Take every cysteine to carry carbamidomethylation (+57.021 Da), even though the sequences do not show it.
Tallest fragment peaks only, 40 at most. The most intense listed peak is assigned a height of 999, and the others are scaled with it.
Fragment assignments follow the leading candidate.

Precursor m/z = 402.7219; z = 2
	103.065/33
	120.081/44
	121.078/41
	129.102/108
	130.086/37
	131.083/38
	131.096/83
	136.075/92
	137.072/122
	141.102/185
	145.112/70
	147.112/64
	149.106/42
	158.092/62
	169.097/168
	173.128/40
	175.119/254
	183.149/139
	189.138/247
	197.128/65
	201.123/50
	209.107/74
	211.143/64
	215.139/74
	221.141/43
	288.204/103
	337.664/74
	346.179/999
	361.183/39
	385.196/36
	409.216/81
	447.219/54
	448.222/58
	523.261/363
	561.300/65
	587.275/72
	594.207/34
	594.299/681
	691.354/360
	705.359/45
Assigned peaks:
y1 +R	175.119
y3 +YA	409.216
y4 +N	523.261
y5 +A	594.299
y6 +P	691.354
y6^2+	346.179
b2 +LP	211.143
y1-NH3	158.092
y6-NH3^2+	337.664
a2	183.149
PA-CO internal	141.102
PA internal	169.097
immonium Y	136.075
Rank 1: LPANYAR
Probability correct: 0.99
Also possible: none in contention
Mods: none; Molecular formula: C36H57N11O10; Calculated monoisotopic mass: 803.4290 Da; Share of listed intensity explained: 66%; Protein's organism: Physcomitrium patens; Neutral mass: 803.429 Da; Order not shown by the fragments: Y5-A6

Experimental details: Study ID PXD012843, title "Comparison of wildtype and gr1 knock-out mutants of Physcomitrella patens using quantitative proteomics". Sample origin: Physcomitrium patens. Experimental condition: material: protonema; treatment: low light; mixed genotypes: wild type background (plastid roGFP2 sensor line) and gr1 knockout. enzyme=trypsin. How were the spectra acquired? On Q Exactive, using HCD.